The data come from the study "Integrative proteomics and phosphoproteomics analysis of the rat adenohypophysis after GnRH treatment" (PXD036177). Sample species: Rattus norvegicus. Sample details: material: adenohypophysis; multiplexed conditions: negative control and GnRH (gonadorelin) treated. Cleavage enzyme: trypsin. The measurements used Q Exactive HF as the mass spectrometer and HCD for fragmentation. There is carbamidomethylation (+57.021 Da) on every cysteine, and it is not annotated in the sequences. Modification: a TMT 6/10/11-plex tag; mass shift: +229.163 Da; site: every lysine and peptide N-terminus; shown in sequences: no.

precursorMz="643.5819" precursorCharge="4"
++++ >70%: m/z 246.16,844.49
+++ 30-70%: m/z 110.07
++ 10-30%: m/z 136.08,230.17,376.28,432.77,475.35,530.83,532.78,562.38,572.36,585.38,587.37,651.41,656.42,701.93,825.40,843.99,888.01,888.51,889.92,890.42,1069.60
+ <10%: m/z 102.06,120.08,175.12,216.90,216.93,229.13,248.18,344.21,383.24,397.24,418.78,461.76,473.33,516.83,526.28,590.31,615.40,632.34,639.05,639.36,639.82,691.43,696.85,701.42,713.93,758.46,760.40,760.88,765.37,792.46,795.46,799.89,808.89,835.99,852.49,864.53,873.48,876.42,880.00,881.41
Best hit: LLEAHEEQNVDSYTESVK plus a sodium ion in place of a proton (+21.982 Da), site not determined, good
Protein match: Alpha-soluble NSF attachment protein (Napa, P54921); Protein positions: 247-264
Ions assigned:
immonium E 102.06
immonium H 110.07
immonium Y 136.08
tag ion 230.17
y1 376.28
b5^2 397.24
b6^2 461.76
y2 475.35
b7^2 526.28
y3 562.38
b3 585.38
b8^2 590.31
y9^2 639.82
b4 656.42
y4 691.43
y10^2 696.85
y11^2 760.88
b11^2 765.37
y5 792.46
b12-H2O^2 799.89
b12^2 808.89
y12^2 825.40
b13-H2O^2 881.41
y13^2 889.92
b13^2 890.42